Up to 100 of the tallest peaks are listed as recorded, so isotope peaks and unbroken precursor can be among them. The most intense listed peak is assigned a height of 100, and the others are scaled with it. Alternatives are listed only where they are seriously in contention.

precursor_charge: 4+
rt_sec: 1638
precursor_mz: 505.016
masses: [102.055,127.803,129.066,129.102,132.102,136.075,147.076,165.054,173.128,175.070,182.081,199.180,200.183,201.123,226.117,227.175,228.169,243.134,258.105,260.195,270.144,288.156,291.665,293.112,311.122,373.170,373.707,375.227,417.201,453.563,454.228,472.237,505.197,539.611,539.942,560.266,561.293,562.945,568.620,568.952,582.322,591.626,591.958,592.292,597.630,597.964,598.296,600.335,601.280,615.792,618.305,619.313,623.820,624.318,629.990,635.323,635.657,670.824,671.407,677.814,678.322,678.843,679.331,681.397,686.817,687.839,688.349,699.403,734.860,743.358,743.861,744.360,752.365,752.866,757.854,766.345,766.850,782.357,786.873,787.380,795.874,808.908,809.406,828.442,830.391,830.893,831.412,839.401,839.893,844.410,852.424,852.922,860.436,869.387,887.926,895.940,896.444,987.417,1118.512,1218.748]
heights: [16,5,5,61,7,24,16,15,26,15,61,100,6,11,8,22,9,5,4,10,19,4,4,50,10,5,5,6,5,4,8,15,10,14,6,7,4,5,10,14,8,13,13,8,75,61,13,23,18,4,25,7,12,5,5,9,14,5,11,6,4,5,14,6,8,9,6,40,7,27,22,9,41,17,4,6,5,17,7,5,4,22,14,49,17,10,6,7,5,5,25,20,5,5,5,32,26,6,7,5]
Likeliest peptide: IISSIEQKEENKGGEDKL (99%)
Modified residues: none | Chemical formula: C85H145N23O33 | Matched intensity: 52% | Cleavages seen: 15 of 17 | Protein: 14-3-3 protein epsilon (YWHAE, P62258) | Residues: 62-79 | Measured neutral mass: 2016.035 Da | Order taken from the database: G14-E15
Fragment matches: 132.102 y1 +L | 260.195 y2 +K | 375.227 y3 +D | 561.293 y5 +GE | 618.305 y6 +G | 373.707 y7++ +K | 860.436 y8 +N | 1118.512 y10 +EE | 623.820 y11++ +K | 687.839 y12++ +Q | 752.365 y13++ +E | 808.908 y14++ +I | 539.611 y14+++ | 852.424 y15++ +S | 568.620 y15+++ | 895.940 y16++ +S | 597.630 y16+++ | 635.323 y17+++ +I | 227.175 b2 +II | 601.280 y6-NH3 | 678.843 y12-H2O++ | 679.331 y12-NH3++ | 743.358 y13-H2O++ | 199.180 a2 | 270.144 internal ISS-H2O | 288.156 internal ISS | 373.170 internal EDK | 417.201 internal SSIE | 102.055 E immonium | 200.183 a2 isotope | 539.942 y14+++ isotope | 568.952 y15+++ isotope | 597.964 y16+++ isotope | 598.296 y16+++ 2nd isotope | 619.313 y6 isotope | 624.318 y11++ isotope | 635.657 y17+++ isotope | 743.861 y13-H2O++ isotope | 744.360 y13-H2O++ 2nd isotope | 752.866 y13++ isotope | 809.406 y14++ isotope | 852.922 y15++ isotope | 896.444 y16++ isotope

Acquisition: Organism: Homo sapiens. Acquired with HCD fragmentation.